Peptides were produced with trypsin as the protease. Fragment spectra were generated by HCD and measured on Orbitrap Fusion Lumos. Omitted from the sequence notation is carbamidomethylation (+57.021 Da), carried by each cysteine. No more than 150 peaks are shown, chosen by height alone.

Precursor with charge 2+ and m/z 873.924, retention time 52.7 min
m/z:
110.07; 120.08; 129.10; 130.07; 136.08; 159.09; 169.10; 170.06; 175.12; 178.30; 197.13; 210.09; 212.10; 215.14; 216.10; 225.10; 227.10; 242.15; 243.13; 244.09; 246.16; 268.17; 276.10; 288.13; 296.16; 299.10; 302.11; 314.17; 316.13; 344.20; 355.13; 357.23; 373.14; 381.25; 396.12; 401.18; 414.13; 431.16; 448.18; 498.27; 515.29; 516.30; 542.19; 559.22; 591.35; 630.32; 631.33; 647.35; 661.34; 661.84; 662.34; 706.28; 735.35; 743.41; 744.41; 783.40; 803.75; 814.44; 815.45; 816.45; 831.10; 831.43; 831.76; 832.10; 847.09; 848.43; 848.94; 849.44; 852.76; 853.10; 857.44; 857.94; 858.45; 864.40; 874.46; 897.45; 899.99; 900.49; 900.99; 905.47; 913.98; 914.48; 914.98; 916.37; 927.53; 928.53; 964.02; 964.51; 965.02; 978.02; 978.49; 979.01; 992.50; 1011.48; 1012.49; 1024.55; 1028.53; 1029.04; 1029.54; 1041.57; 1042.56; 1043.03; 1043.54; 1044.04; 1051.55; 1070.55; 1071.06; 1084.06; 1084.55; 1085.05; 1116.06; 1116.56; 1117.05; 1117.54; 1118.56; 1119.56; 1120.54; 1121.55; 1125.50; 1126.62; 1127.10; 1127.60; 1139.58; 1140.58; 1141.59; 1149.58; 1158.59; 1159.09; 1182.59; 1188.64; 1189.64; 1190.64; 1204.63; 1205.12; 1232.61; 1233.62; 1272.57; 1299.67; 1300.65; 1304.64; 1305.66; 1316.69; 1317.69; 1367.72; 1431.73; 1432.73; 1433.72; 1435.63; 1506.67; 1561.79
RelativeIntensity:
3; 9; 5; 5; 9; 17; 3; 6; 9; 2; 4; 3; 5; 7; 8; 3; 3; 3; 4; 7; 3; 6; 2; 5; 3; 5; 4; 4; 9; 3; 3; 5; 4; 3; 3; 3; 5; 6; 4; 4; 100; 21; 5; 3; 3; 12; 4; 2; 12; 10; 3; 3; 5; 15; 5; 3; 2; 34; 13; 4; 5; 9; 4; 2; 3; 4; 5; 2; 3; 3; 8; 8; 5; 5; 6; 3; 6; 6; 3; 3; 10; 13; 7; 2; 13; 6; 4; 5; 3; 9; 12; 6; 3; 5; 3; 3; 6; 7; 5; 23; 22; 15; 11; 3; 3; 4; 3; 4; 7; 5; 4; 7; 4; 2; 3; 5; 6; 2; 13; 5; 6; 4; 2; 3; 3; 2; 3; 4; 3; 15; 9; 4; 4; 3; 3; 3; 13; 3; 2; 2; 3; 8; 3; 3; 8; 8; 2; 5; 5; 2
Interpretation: WEDQFNLALDPATAR
Posterior probability: 0.99
Next best: -
Monoisotopic mass: 1745.8373 Da; Cleavages seen: 11 of 14; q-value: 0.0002; Residues the ladder does not order: W1-E2, P11-T13
Fragment ions: 120.08 [immonium F]; 159.09 [immonium W]; 169.10 [int PA]; 175.12 [y1]; 244.09 [int DQ]; 246.16 [y2]; 288.13 [a2]; 316.13 [b2]; 431.16 [b3]; 498.27 [y5-NH3]; 515.29 [y5]; 516.30 [y5+i]; 542.19 [b4-NH3]; 559.22 [b4]; 630.32 [y6]; 631.33 [y6+i]; 706.28 [b5]; 743.41 [y7]; 744.41 [y7+i]; 814.44 [y8]; 815.45 [y8+i]; 816.45 [y8+2i]; 927.53 [y9]; 928.53 [y9+i]; 1024.55 [y10-NH3]; 1041.57 [y10]; 1188.64 [y11]; 1189.64 [y11+i]; 1190.64 [y11+2i]; 1299.67 [y12-NH3]; 1316.69 [y12]; 1317.69 [y12+i]; 1431.73 [y13]; 1432.73 [y13+i]